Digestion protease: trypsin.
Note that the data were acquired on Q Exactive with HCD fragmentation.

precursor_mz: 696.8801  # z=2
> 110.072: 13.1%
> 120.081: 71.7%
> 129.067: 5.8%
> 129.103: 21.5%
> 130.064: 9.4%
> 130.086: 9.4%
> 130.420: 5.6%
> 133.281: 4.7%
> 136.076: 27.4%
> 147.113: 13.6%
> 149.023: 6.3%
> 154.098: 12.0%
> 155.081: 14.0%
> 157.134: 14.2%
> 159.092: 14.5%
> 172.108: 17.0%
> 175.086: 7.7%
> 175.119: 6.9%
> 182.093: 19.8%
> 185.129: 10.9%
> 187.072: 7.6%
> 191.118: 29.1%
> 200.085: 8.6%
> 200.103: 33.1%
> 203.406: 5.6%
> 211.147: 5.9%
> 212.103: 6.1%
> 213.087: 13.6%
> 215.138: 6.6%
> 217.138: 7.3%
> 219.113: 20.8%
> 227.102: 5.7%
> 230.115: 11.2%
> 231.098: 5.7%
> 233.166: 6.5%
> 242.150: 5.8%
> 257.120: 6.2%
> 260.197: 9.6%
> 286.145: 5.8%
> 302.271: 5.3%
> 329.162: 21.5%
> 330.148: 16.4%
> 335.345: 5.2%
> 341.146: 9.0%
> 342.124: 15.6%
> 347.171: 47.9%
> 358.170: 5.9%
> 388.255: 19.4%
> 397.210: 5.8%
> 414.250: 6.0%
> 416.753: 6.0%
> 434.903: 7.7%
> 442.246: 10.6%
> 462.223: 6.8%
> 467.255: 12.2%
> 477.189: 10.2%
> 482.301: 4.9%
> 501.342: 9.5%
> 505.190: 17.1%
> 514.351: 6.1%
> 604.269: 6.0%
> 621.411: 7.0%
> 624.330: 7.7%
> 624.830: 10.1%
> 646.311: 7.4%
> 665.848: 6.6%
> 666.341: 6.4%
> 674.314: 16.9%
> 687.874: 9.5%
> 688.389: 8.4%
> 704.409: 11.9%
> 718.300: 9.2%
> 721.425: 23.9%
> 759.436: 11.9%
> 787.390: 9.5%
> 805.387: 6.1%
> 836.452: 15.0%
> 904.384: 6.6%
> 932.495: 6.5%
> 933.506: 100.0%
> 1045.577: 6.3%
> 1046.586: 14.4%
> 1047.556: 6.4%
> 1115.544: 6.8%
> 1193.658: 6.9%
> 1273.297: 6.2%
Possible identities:
  QAFLPDGYLGALK, very strong
Modified residues: none; Formula: C66H101N15O18; Calculated monoisotopic mass: 1391.7449 Da; Mass error: +0.5 ppm; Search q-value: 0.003; Neutral mass: 1391.746 Da; Termini: one end was not made by the enzyme
Matched peaks: imm F (120.081); GA internal (129.067); y1-H2O (129.103); y1-NH3 (130.086); imm Y (136.076); y1 (147.113); AL-CO internal (157.134); a2 (172.108); b2-H2O (182.093); AL internal (185.129); AF-CO internal (191.118); b2 (200.103); PD internal (213.087); AF internal (219.113); LGA internal (242.150); y2 (260.197); b3-H2O (329.162); b3-NH3 (330.148); b3 (347.171); y4 (388.255); b4-H2O (442.246); y9++ (467.255); y5 (501.342); y12-NH3++ (624.330); y12-NH3++ isotope (624.830); precursor-H2O++ (687.874); y7 (721.425); y8 (836.452); y9 (933.506); y10 (1046.586); b11-H2O (1115.544); y11 (1193.658)